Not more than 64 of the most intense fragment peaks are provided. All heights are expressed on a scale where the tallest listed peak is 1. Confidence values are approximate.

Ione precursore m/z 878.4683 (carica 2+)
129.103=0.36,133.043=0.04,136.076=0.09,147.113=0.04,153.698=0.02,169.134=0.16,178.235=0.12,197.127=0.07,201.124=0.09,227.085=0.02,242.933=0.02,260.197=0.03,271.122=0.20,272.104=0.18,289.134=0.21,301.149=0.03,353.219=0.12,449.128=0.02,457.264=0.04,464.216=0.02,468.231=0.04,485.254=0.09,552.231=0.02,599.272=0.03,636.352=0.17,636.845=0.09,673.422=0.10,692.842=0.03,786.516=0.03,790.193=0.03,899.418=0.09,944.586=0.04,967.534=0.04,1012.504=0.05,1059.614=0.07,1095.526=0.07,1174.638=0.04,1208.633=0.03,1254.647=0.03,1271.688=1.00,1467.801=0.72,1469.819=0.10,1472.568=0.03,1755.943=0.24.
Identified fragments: 147.113 = y1 | 260.197 = y2 | 673.422 = y6 | 786.516 = y7 | 944.586 = y9 | 1059.614 = y10 | 1174.638 = y11 | 1271.688 = y12 | 636.352 = y12^2 | 1467.801 = y14 | 289.134 = b2 | 485.254 = b4 | 129.103 = y1-18 | 1254.647 = y12-17 | 271.122 = b2-18 | 272.104 = b2-17 | 468.231 = b4-17 | 133.043 = a1 | 457.264 = a4 | 1755.943 = prec | 169.134 = int. PV-28 | 197.127 = int. PV | 301.149 = int. TQA | 599.272 = int. PDDSAL
Sequences that fit:
1. C(+57.02)KPVPDDSALTQALLK (prob. 99%)
Monoisotopic mass: 1754.9237 Da
Cleavages seen: 9 of 15
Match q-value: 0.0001
Precursor neutral mass: 1754.922 Da
Order not shown by the fragments: C1-K2, P3-V4, S8-A9, T11-L14

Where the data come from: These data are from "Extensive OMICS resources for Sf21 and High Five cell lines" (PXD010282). Species listed for the study: Spodoptera frugiperda and Trichoplusia ni. Experimental condition: strain: High Five; material: cells; extract: tryptic peptides, high pH reversed-phase prefractionated; method: MaxQuant Andromeda peak list, HCD FTMS. The peptides result from digestion with trypsin. Fragments with a clear isotope pattern were recalculated as singly charged ions.